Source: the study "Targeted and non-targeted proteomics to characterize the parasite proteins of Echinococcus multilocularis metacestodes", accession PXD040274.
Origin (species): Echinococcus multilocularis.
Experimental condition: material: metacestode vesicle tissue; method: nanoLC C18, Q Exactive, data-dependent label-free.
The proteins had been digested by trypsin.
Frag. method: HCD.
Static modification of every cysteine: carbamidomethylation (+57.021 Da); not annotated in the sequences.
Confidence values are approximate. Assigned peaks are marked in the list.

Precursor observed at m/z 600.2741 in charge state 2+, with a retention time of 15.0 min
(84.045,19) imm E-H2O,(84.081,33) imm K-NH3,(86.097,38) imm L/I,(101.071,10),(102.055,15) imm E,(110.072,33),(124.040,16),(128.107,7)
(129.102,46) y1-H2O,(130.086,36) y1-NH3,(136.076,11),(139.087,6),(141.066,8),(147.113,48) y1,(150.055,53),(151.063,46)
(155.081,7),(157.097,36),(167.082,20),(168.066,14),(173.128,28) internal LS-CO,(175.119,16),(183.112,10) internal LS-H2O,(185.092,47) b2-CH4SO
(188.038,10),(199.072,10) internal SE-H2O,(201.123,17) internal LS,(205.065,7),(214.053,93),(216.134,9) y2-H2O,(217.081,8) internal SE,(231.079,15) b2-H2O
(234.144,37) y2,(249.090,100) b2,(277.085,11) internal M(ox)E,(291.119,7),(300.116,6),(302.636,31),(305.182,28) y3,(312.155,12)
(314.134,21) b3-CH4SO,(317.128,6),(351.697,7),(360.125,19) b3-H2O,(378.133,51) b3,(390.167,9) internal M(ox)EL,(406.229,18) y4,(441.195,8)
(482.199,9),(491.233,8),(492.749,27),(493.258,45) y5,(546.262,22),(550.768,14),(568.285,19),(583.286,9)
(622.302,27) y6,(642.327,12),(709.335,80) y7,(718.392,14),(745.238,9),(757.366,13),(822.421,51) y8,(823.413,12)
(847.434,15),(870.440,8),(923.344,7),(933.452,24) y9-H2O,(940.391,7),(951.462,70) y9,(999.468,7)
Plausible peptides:
1. TM(ox)ELSESTASK [0.90]
Calculated mass: 1198.5387 Da
Matched intensity: 59%
Bonds covered: 9 of 10
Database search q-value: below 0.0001
From protein: Tropomyosin 2 (tpm2, B8ZWJ6)
Residues: 173-183
Precursor neutral mass: 1198.534 Da